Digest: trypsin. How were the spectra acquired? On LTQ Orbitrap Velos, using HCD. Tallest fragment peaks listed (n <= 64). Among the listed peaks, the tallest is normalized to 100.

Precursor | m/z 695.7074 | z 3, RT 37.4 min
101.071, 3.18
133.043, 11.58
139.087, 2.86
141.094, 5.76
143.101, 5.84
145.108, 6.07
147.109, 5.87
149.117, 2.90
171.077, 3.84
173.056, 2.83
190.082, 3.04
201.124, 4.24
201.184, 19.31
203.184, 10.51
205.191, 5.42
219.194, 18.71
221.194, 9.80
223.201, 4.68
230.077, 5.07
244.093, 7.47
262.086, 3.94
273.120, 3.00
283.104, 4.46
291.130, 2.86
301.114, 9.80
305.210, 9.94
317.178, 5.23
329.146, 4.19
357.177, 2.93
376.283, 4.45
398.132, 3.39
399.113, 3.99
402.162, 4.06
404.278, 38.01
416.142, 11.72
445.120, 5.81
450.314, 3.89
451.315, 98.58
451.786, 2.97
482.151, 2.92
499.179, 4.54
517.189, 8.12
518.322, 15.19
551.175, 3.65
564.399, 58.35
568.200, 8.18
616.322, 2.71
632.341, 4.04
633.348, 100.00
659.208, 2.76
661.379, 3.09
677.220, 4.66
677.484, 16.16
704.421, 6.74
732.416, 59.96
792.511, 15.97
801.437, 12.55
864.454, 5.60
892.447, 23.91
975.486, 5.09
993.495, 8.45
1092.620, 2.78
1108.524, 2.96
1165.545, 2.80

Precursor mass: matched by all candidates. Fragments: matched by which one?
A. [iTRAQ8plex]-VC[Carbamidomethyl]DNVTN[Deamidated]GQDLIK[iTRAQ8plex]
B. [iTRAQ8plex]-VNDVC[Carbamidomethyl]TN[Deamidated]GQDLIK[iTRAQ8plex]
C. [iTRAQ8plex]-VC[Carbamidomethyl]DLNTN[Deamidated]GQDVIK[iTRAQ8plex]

Answer: B

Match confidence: firm, 98%
Peak labels: b3 at 633.348; y1 at 451.315; b4 at 732.416; y2 at 564.399; b1 at 404.278; b5 at 892.447; y3 at 677.484; y4 at 792.511; b2 at 518.322; int N[Deamidated]GQD at 416.142; imm(C(cam)) at 133.043; intact tag at 305.210; int N[Deamidated]GQ at 301.114; b6 at 993.495; int QD at 244.093; a4 at 704.421; a5 at 864.454; b6-H2O at 975.486; int ND at 230.077; a1 at 376.283; int NDV at 329.146; int TN[Deamidated]GQ at 402.162; int C[Carbamidomethyl]T at 262.086; imm(Q) at 101.071; y5-H2O++ at 451.786; b7 at 1108.524; int QDL at 357.177; int N[Deamidated]G at 173.056; b8 at 1165.545; y7 at 1092.620; b3-NH3 at 616.322